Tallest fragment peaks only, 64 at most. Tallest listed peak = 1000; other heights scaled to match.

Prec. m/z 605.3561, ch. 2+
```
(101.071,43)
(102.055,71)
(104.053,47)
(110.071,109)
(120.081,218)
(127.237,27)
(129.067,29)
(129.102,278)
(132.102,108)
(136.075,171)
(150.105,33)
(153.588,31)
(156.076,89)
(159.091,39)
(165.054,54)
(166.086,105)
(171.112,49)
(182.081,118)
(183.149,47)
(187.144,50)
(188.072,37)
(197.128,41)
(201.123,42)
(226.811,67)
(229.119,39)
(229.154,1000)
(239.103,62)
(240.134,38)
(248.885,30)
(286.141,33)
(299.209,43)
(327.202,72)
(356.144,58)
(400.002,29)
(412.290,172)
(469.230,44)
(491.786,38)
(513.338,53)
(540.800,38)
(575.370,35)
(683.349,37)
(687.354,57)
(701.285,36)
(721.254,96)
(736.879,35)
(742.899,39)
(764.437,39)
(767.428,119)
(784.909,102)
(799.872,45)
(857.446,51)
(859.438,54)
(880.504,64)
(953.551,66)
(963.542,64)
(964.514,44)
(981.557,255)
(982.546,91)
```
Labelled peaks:
- 132.102: y1 +L
- 229.154: y2 +P
- 299.209: b3 +KGL
- 412.290: b4 +L
- 767.428: b7 +PEE
- 880.504: b8 +L
- 981.557: b9 +T
- 963.542: b9-H2O
- 356.144: internal PEE
- 469.230: internal LPEE
- 102.055: Imm-E
Leading candidate: KGLLPEELTPL - firm
Modified residues: none | Share of listed intensity explained: 40% | Bond coverage: 6 of 10 | Protein: Electron transfer flavoprotein subunit alpha, mitochondrial (ETFA, P13804) | Protein positions: 85-95

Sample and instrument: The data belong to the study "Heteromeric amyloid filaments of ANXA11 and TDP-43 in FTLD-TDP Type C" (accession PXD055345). The origin of the sample is Homo sapiens. Conditions of this sample: material: prefrontal cortex, sarkosyl-insoluble filament extract; clinical group: FTLD-TDP type C; extract: sarkosyl-insoluble, chymotrypsin digest; fraction: 5. Enzymatic digestion was performed using chymotrypsin. MS/MS on Q Exactive Plus, fragmentation by HCD.